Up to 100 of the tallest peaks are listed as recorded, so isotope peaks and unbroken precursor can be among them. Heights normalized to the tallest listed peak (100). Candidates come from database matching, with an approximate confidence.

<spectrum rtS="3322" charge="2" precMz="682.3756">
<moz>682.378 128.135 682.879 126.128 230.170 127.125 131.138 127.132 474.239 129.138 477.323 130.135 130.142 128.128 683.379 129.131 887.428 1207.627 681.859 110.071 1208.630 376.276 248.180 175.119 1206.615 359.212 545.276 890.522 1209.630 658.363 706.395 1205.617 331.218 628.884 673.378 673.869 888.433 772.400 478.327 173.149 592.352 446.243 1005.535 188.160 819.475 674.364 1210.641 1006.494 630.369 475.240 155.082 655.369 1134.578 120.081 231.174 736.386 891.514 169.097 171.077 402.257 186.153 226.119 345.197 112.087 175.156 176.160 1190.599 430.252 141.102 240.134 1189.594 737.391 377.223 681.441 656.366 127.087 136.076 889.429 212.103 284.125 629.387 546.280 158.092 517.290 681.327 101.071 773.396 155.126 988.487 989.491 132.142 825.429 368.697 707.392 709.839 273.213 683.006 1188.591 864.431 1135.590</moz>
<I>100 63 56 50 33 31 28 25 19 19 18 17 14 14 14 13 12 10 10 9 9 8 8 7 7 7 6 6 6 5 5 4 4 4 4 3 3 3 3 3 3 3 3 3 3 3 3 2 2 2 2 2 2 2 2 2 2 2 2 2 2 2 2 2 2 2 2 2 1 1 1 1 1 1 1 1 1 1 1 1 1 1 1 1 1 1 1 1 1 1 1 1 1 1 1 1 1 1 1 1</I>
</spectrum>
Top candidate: (+229.16)-EDALNDTK(+229.16) (0.99)
Monoisotopic mass: 1362.7397 Da | Precursor mass error: -2.2 ppm | Intensity explained: 81% | Protein match: Clusterin (CLU, P25473) | Location: 82-89 | Species: Canis lupus | Neutral mass: 1362.737 Da | Residues the ladder does not order: none
Fragment annotation: 126.128 tag reporter; 127.125 tag reporter; 127.132 tag reporter; 128.128 tag reporter; 128.135 tag reporter; 129.131 tag reporter; 129.138 tag reporter; 130.135 tag reporter; 130.142 tag reporter; 131.138 tag reporter; 132.142 tag reporter iso1; 230.170 whole tag; 231.174 whole tag iso1; 331.218 a_1+; 359.212 b_1+; 376.276 y_1+; 446.243 a_2+; 474.239 b_2+; 475.240 b_2+ iso1; 477.323 y_2+; 478.327 y_2+ iso1; 517.290 a_3+; 545.276 b_3+; 546.280 b_3+ iso1; 592.352 y_3+; 630.369 a_4+; 658.363 b_4+; 673.378 precursor-H2O++; 673.869 precursor-NH3++; 674.364 precursor-NH3++ iso1; 682.378 precursor++; 682.879 precursor++ iso1; 683.379 precursor++ iso2; 706.395 y_4+; 772.400 b_5+; 773.396 b_5+ iso1; 819.475 y_5+; 887.428 b_6+; 888.433 b_6+ iso1; 889.429 b_6+ iso2; 890.522 y_6+; 988.487 b_7+; 989.491 b_7+ iso1; 1005.535 y_7+

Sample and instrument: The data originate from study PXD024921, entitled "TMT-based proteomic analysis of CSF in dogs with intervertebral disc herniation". Origin (species): Canis lupus familiaris. Experimental condition: material: cerebrospinal fluid; multiplexed groups: intervertebral disc herniation and healthy control, with pooled internal standard. Digestion protease: trypsin. The data come from Q Exactive Plus.